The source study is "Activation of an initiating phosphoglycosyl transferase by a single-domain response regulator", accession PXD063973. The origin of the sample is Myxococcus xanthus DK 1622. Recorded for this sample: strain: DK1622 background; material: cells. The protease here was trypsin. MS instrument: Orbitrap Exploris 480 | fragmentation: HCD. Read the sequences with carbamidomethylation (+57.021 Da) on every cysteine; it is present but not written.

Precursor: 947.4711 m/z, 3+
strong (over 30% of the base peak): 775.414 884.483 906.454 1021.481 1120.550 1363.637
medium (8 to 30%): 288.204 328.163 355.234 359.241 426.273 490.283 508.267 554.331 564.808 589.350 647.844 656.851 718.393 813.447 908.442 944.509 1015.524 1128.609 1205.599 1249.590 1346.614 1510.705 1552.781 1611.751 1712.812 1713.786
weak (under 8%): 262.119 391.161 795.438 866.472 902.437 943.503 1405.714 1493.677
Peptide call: LIQAQSTAAMLTTFNEVDMGEVMALR - 99%
Mods: none
Formula: C121H202N32O40S3
Intensity explained: 86%
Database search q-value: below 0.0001
Source protein: Dihydrolipoyllysine-residue succinyltransferase component of 2-oxoglutarate dehydrogenase complex (sucB, Q1CZK2)
Protein positions: 185-210
Species: Myxococcus xanthus
Observed mass: 2839.391 Da
Peak assignments: 1021.481 is y9; 775.414 is y7; 1120.550 is y10; 1363.637 is y12; 906.454 is y8; 884.483 is b9; 490.283 is y4; 1249.590 is y11; 1015.524 is b10; 355.234 is b3; 359.241 is y3; 589.350 is y5; 1510.705 is y13; 718.393 is y6; 288.204 is y2; 1128.609 is b11; 1611.751 is y14; 426.273 is b4; 554.331 is b5; 328.163 is QAQ internal; 1712.812 is y15; 813.447 is b8; 1346.614 is y12-NH3; 795.438 is b8-H2O; 391.161 is FNE internal; 866.472 is b9-H2O; 262.119 is FN internal; 1493.677 is y13-NH3